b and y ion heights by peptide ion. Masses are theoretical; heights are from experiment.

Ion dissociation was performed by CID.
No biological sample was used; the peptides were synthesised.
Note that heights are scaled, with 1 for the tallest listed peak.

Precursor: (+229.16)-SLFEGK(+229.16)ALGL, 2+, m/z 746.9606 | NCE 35
317.20,0.130 [b(1)] 430.29,0.160 [b(2)] 532.32,0.020 [y(8)^2] 560.84,0.310 [b(6)^2] 577.35,0.150 [b(3)] 588.86,0.040 [y(9)^2] 596.36,0.480 [b(7)^2] 652.90,0.840 [b(8)^2]
681.41,1.000 [b(9)^2] 706.40,0.320 [b(4)] 730.50,0.090 [y(5)] 763.42,0.040 [b(5)] 787.52,0.340 [y(6)] 916.57,0.160 [y(7)] 1063.63,0.210 [y(8)] 1120.68,0.020 [b(6)]
1176.72,0.100 [y(9)]

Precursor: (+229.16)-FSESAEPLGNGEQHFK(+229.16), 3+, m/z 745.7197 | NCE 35
262.18,0.020 [y(2)^2] 330.71,0.090 [y(3)^2] 376.28,0.360 [y(1)] 377.24,0.110 [b(1)] 394.73,0.030 [y(4)^2] 459.26,0.040 [y(5)^2] 464.27,0.040 [b(2)] 487.77,0.090 [y(6)^2]
523.34,0.640 [y(2)] 544.79,0.060 [y(7)^2] 573.30,0.210 [y(8)^2] 593.31,0.120 [b(3)] 629.84,0.040 [y(9)^2] 660.40,0.490 [y(3)] 678.37,0.750 [y(10)^2] 680.35,0.140 [b(4)]
751.38,0.130 [b(5)] 778.41,0.030 [y(12)^2] 788.46,0.130 [y(4)] 821.92,0.080 [y(13)^2] 856.91,0.240 [b(14)^2] 880.42,1.000 [b(6)] 886.44,0.030 [y(14)^2] 917.50,0.080 [y(5)]
929.96,0.040 [y(15)^2] 930.44,0.230 [b(15)^2] 974.53,0.100 [y(6)] 977.48,0.030 [b(7)] 1088.57,0.040 [y(7)] 1090.56,0.170 [b(8)] 1145.59,0.090 [y(8)] 1147.58,0.080 [b(9)]
1258.67,0.010 [y(9)] 1261.63,0.070 [b(10)] 1318.65,0.020 [b(11)] 1355.73,0.040 [y(10)] 1447.69,0.070 [b(12)] 1575.75,0.060 [b(13)]

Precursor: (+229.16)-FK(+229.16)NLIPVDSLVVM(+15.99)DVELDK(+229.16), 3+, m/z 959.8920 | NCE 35
376.28,0.200 [y(1)] 377.24,0.030 [b(1)] 424.77,0.040 [b(3)^2] 481.32,0.130 [b(4)^2] 491.30,0.190 [y(2)] 537.86,0.380 [b(5)^2] 586.38,0.030 [b(6)^2] 597.32,0.030 [y(8)^2]
604.39,0.200 [y(3)] 635.92,0.060 [b(7)^2] 646.85,0.010 [y(9)^2] 693.43,0.520 [b(8)^2] 733.43,0.360 [y(4)] 734.50,0.080 [b(2)] 736.95,0.140 [b(9)^2] 746.91,0.020 [y(11)^2]
793.49,0.520 [b(10)^2] 804.42,0.010 [y(12)^2] 832.50,0.170 [y(5)] 843.02,1.000 [b(11)^2] 848.54,0.020 [b(3)] 892.56,0.400 [b(12)^2] 902.48,0.100 [y(14)^2] 947.52,0.160 [y(6)]
961.62,0.030 [b(4)] 966.08,0.070 [b(13)^2] 1023.59,0.200 [b(14)^2] 1073.12,0.240 [b(15)^2] 1074.71,0.380 [b(5)] 1094.56,0.280 [y(7)] 1137.64,0.420 [b(16)^2] 1193.63,0.520 [y(8)]
1251.70,0.390 [b(18)^2] 1270.83,0.020 [b(7)] 1292.70,0.150 [y(9)] 1385.86,0.050 [b(8)] 1405.78,0.010 [y(10)] 1472.89,0.010 [b(9)] 1492.81,0.100 [y(11)] 1585.97,0.040 [b(10)]
1607.84,0.020 [y(12)] 1685.04,0.060 [b(11)] 1784.11,0.020 [b(12)] 1803.96,0.080 [y(14)]

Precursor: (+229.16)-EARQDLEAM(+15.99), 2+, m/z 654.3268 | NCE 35
359.21,0.100 [b(1)] 366.13,0.100 [y(3)] 415.22,1.000 [b(5)^2] 471.76,0.100 [b(6)^2] 536.29,0.900 [b(7)^2] 571.80,0.800 [b(8)^2] 829.44,0.200 [b(5)] 1142.60,0.100 [b(8)]

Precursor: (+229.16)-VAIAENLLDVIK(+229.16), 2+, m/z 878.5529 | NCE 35
329.24,0.310 [b(1)] 376.28,0.530 [y(1)] 400.28,0.450 [b(2)] 489.36,0.360 [y(2)] 513.36,0.500 [b(3)] 584.40,0.290 [b(4)] 588.43,1.000 [y(3)] 703.46,0.400 [y(4)]
713.44,0.390 [b(5)] 714.44,0.080 [y(11)^2] 816.54,0.400 [y(5)] 827.48,0.350 [b(6)] 929.62,0.150 [y(6)] 940.57,0.420 [b(7)] 1043.67,0.350 [y(7)] 1053.65,0.300 [b(8)]
1168.68,0.920 [b(9)] 1172.71,0.290 [y(8)] 1243.75,0.570 [y(9)] 1267.75,0.350 [b(10)] 1356.83,0.230 [y(10)] 1380.83,0.350 [b(11)] 1427.87,0.390 [y(11)]

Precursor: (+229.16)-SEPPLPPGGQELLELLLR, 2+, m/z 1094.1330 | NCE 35
317.20,0.040 [b(1)] 401.29,0.010 [y(3)] 446.24,0.610 [b(2)] 514.37,0.070 [y(4)] 543.30,0.080 [b(3)] 640.35,0.060 [b(4)] 643.41,0.020 [y(5)] 669.39,0.020 [y(12)^2]
717.92,0.150 [y(13)^2] 753.43,0.650 [b(5)] 756.50,0.020 [y(6)] 774.46,0.020 [y(14)^2] 850.49,0.030 [b(6)] 869.58,0.060 [y(7)] 871.51,0.940 [y(16)^2] 998.62,0.020 [y(8)]
1126.68,0.010 [y(9)] 1183.70,0.030 [y(10)] 1189.64,0.010 [b(10)] 1240.73,0.150 [y(11)] 1318.68,0.040 [b(11)] 1337.78,0.120 [y(12)] 1431.77,0.020 [b(12)] 1434.83,1.000 [y(13)]
1544.85,0.020 [b(13)] 1547.92,0.030 [y(14)] 1644.97,0.070 [y(15)] 1673.89,0.030 [b(14)] 1742.02,0.580 [y(16)] 1871.06,0.020 [y(17)] 1900.06,0.010 [b(16)]

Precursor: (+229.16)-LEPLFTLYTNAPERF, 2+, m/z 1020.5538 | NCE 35
322.19,0.110 [y(2)] 343.25,0.240 [b(1)] 417.71,0.020 [y(7)^2] 451.23,0.030 [y(3)] 472.30,0.910 [b(2)] 548.28,0.180 [y(4)] 555.78,0.040 [y(9)^2] 569.35,0.080 [b(3)]
606.31,0.010 [y(10)^2] 619.32,0.200 [y(5)] 679.84,0.040 [y(11)^2] 682.43,0.180 [b(4)] 733.36,0.080 [y(6)] 784.91,0.040 [y(13)^2] 829.50,0.230 [b(5)] 834.41,0.170 [y(7)]
849.43,0.180 [y(14)^2] 930.55,0.200 [b(6)] 938.01,0.270 [b(14)^2] 997.47,0.230 [y(8)] 1043.63,0.180 [b(7)] 1110.56,0.110 [y(9)] 1206.70,0.140 [b(8)] 1211.61,0.220 [y(10)]
1307.74,0.040 [b(9)] 1358.67,0.190 [y(11)] 1421.79,0.140 [b(10)] 1471.76,0.020 [y(12)] 1492.82,0.120 [b(11)] 1568.81,1.000 [y(13)] 1697.85,0.270 [y(14)] 1718.92,0.050 [b(13)]